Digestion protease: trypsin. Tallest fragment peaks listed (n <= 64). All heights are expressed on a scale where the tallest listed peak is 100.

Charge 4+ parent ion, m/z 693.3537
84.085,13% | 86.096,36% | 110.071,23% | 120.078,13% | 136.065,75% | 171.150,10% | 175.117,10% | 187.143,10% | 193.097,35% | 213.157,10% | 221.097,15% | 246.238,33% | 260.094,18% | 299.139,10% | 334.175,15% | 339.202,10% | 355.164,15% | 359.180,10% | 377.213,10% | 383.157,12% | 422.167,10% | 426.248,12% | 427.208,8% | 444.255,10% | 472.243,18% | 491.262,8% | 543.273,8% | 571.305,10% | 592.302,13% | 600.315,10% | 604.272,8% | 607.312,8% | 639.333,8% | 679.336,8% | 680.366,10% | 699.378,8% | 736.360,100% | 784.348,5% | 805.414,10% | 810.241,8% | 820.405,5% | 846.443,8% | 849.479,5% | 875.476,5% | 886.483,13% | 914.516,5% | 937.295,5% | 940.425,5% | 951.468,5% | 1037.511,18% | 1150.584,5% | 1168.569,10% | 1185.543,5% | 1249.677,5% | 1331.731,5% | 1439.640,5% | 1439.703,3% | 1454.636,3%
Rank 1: GYLVSGDLVVVTQGDVMSTIGSTNTTR
Certainty: high, 99%
Calculated mass: 2769.3855 Da
Explained intensity: 42%
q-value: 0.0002
Peak annotations: 86.10 [imm. L/I], 175.12 [y1+], 193.10 [a2+], 213.16 [internal-LV], 221.10 [b2+], 334.18 [b3+], 377.21 [y3+], 491.26 [y4+], 592.30 [y5+], 679.34 [y6+], 736.36 [y7+], 784.35 [y15++], 805.41 [b8+], 886.48 [b9-H2O+], 1037.51 [y10+], 1150.58 [y11-H2O+], 1168.57 [y11+], 1331.73 [b13+], 1439.70 [y14+]